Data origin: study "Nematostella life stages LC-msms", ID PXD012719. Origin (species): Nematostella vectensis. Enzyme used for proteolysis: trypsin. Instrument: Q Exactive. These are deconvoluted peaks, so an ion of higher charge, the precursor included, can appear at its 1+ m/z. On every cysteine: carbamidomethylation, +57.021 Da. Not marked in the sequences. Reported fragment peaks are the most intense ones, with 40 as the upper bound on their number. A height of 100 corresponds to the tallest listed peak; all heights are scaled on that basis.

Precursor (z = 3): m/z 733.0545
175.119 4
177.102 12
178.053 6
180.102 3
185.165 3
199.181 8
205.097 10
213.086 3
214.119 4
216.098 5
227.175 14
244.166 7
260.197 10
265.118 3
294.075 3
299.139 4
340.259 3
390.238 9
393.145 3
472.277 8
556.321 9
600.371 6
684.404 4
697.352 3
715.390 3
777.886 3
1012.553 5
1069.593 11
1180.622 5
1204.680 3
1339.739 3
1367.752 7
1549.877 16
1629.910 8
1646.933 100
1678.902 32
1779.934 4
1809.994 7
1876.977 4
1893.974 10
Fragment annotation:
y(2): 260.197
y(4): 472.277
y(5): 600.371
y(6): 715.390
y(9): 1012.553
y(10): 1069.593
y(13): 1367.752
y(16): 1678.902
y(17): 1779.934
y(18): 1893.974
b(2): 205.097
y(11)-NH3: 1180.622
y(18)-NH3: 1876.977
a(2): 177.102
Candidate: GFVNTPDVGIQGPSIDKPDIK (almost certain)
PTMs: none | Molecular formula: C98H157N25O32 | Theoretical neutral mass: 2196.1426 Da | Mass error: -0.4 ppm | Share of listed intensity explained: 34% | Source protein: Neuroblast differentiation-associated protein AHNAK-like (NEMVEDRAFT_v1g192832, A7SRT1) | Location: 703-723 | Organism: Nematostella vectensis | Neutral mass: 2196.142 Da | Stretches of unproven order: G1-F2, P6-V8, G9-Q11, P13-I15, P18-D19, I20-K21